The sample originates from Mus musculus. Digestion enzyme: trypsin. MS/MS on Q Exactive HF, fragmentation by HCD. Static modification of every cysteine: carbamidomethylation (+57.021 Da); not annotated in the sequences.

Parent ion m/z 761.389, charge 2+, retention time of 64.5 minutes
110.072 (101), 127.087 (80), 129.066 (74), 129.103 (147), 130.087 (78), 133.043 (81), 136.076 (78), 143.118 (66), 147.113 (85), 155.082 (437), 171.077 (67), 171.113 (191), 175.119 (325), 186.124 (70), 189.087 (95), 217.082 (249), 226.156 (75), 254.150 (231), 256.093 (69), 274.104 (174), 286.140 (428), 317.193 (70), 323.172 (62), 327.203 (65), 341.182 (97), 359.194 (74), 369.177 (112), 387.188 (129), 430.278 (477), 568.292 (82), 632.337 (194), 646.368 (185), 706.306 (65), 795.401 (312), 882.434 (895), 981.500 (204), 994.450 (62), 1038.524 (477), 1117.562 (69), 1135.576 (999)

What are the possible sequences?
1. LGDTPGVSYSDIAAR	high

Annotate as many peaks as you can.
127.087 = internal PG-CO, 136.076 = imm. Y, 143.118 = a2, 155.082 = internal PG, 171.113 = b2, 175.119 = y1, 189.087 = internal DT-CO, 217.082 = internal DT, 254.150 = internal PGV, 256.093 = internal GDT-H2O, 274.104 = internal GDT, 286.140 = b3, 317.193 = y3, 341.182 = internal PGVS, 359.194 = a4, 369.177 = b4-H2O, 387.188 = b4, 430.278 = y4, 568.292 = y11++, 632.337 = y6, 795.401 = y7, 882.434 = y8, 981.500 = y9, 1038.524 = y10, 1117.562 = y11-H2O, 1135.576 = y11

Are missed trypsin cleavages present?
No.

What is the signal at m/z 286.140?
The ion b3 gives the peak at m/z 286.140; it corresponds to the first 3 residues (LGD), charge 1+.

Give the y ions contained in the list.
y1, y3, y4, y6, y7, y8, y9, y10 and y11.